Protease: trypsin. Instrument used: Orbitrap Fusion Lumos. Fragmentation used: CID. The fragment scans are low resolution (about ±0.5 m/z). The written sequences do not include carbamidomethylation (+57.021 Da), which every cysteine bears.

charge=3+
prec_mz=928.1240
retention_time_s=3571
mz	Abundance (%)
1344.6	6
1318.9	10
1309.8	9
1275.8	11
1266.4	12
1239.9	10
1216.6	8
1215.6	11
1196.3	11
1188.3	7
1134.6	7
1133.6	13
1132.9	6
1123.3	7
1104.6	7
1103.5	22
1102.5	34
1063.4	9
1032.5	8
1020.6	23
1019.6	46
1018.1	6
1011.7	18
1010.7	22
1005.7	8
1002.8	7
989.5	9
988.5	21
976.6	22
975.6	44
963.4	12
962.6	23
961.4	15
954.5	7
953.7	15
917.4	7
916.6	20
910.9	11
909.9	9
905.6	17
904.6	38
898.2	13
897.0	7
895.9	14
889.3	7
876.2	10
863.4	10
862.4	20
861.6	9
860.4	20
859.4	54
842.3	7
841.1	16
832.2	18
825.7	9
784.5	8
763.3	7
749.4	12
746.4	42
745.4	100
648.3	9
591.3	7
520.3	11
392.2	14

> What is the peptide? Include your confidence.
{"VNDKYELLGTGFTELNENPGAQSASK": "99%"}

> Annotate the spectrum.
392.2  y4
520.3  y5
591.3  y6
648.3  y7
745.4  y8
746.4  y8 M+1
749.4  b6
784.5  b14^2+
825.7  y16^2+
832.2  b15-H2O^2+
841.1  b15^2+
859.4  y9
860.4  y9 M+1
862.4  b7
863.4  b7 M+1
876.2  y17^2+
898.2  b16^2+
904.6  y18^2+
961.4  y19^2+
962.6  b17^2+
975.6  b8
976.6  b8 M+1
988.5  y10
989.5  y10 M+1
1019.6  b18^2+
1032.5  b9
1102.5  y11
1103.5  y11 M+1
1133.6  b10
1134.6  b10 M+1
1196.3  b22^2+
1215.6  y12
1216.6  y12 M+1
1239.9  b23^2+
1266.4  b24-H2O^2+
1318.9  b25^2+
1344.6  y13

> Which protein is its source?
Phage major tail protein, TP901-1 family (NCTC503_02179, A0A4U9RSA4, Hathewaya histolytica), residues 15 to 40.